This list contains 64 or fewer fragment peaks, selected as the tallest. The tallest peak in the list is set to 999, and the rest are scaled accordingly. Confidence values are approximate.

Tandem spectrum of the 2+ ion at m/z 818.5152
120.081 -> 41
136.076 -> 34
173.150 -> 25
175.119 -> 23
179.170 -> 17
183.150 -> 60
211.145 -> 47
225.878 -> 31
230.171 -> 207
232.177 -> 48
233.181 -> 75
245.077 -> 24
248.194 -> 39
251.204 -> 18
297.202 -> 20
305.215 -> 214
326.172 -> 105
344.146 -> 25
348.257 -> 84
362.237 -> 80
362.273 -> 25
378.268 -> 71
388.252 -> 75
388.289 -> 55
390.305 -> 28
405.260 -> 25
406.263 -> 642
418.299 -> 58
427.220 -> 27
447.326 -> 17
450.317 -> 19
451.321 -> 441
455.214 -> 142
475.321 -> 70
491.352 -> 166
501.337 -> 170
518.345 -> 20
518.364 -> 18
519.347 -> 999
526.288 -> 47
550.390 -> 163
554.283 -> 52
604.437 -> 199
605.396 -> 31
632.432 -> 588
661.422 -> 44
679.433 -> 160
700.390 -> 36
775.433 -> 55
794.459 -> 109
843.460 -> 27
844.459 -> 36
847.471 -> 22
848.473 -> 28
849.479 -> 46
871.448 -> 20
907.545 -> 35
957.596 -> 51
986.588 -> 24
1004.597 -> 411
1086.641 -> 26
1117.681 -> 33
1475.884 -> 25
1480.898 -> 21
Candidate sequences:
- [TMTpro]-TLIPLDEVK[TMTpro]: 0.99
Backbone bonds with an ion: 8 of 8; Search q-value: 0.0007; Measured neutral mass: 1635.016 Da; Order not fixed by the main ion series: none
Ions assigned: int. IP-CO at 183.150, int. IP at 211.145, int. DE at 245.077, tag ion at 305.215, int. PLD at 326.172, int. DEV at 344.146, a(1) at 378.268, b(1) at 406.263, y(1) at 451.321, int. PLDE at 455.214, a(2) at 491.352, b(2)-H2O at 501.337, b(2) at 519.347, y(2) at 550.390, int. PLDEV at 554.283, a(3) at 604.437, b(3) at 632.432, y(3)-H2O at 661.422, y(3) at 679.433, y(4) at 794.459, y(5) at 907.545, b(6) at 957.596, y(6)-H2O at 986.588, y(6) at 1004.597, b(7) at 1086.641, y(7) at 1117.681

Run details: Species sampled: Rattus norvegicus. Whole brain lysed in urea, Lys-C and trypsin digestion, 11-plex or 16-plex TMT labelling, offline basic reversed-phase fractionation, acidic LC-MS/MS on Orbitrap Fusion. Experimental condition: material: whole brain. Protease for the digest: trypsin. Tandem mass spectra were obtained on Orbitrap Fusion by means of HCD fragmentation.